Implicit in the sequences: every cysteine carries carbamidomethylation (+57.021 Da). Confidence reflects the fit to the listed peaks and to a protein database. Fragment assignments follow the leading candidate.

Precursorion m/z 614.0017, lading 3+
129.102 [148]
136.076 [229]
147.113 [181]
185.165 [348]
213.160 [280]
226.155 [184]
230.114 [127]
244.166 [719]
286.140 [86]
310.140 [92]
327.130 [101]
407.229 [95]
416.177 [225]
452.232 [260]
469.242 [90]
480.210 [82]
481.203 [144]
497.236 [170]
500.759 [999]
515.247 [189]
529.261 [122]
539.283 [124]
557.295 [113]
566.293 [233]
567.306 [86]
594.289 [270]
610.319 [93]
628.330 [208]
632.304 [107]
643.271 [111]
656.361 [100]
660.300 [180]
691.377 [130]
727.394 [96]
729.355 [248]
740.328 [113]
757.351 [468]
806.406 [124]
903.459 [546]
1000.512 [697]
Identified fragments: 147.113 is y(1), 244.166 is y(2), 407.229 is y(3), 691.377 is y(6), 806.406 is y(7), 903.459 is y(8), 452.232 is y(8)++, 1000.512 is y(9), 500.759 is y(9)++, 557.295 is y(10)++, 628.330 is y(12)++, 213.160 is b(2), 656.361 is b(7), 727.394 is b(8), 129.102 is y(1)-H2O, 226.155 is y(2)-H2O, 185.165 is a(2), 230.114 is internal-ASA, 286.140 is internal-VDA, 310.140 is internal-PPD, 481.203 is internal-PPDGN, 497.236 is internal-PDGNL, 594.289 is internal-PPDGNL, 660.300 is internal-PDGNLY, 136.076 is imm(Y)
ID: VLVDASAALPPDGNLYPK [almost certain]
Molecular formula: C84H134N20O26
Theoretical neutral mass: 1838.9778 Da
Precursor mass error: +3.0 ppm
Backbone bonds with an ion: 11 of 17
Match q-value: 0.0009
From protein: Syntenin-1 (Sdcbp, O08992)
Peptide ends: one end was not made by the enzyme

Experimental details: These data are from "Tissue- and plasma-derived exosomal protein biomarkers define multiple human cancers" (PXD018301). Organisms in this study: Homo sapiens and Mus musculus. The study profiles the proteome of exosomes and exomeres from cancer cell lines, tissue explants, plasma and other bodily fluids to find pan-exosome markers and cancer-specific exosomal protein biomarkers. The proteins were cleaved with trypsin. Precursors were fragmented using HCD.